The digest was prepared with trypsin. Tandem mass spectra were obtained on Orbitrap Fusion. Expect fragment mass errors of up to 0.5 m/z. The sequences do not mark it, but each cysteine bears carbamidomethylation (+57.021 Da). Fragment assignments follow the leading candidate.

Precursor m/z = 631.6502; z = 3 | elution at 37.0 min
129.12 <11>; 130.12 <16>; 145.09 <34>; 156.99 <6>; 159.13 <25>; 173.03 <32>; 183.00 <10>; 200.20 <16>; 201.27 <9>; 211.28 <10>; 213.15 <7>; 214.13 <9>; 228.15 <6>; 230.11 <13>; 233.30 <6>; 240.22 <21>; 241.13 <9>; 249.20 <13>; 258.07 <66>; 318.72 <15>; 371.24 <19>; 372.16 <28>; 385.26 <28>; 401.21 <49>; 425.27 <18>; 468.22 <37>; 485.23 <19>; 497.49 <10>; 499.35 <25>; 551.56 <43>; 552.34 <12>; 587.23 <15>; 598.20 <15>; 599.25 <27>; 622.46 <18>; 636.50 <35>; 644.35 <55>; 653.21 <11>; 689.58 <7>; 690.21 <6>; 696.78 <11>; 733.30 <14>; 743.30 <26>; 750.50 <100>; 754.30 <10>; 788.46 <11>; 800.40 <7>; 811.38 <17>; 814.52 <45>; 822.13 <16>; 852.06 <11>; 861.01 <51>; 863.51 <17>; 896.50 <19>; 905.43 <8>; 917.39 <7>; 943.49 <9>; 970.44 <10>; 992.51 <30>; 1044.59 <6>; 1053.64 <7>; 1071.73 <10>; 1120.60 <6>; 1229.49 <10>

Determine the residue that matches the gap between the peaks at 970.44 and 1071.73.
Gap 101.29: threonine (T), residue mass 101.05.

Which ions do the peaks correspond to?
385.26 y3 | 499.35 y4 | 636.50 y5 | 318.72 y5++ | 696.78 y11++ | 811.38 y13++ | 861.01 y14++ | 896.50 y15++ | 598.20 y15+++ | 173.03 b2 | 970.44 b9 | 1071.73 b10 | 156.99 y1-H2O | 905.43 y7-H2O | 1053.64 b10-H2O | 145.09 a2 | 754.30 b7 or y12++ | 159.13 imm. W

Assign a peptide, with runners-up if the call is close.
TAVNDRPDTTWHNPLR (99%)

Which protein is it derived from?
Glucose-6-phosphate 1-dehydrogenase (zwf, I7G198), residues 2 to 17.

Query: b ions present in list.
b2, b9 and b10.

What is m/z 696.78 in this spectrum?
Peak m/z 696.78 -> y11++: the last 11 residues (RPDTTWHNPLR), charge 2+.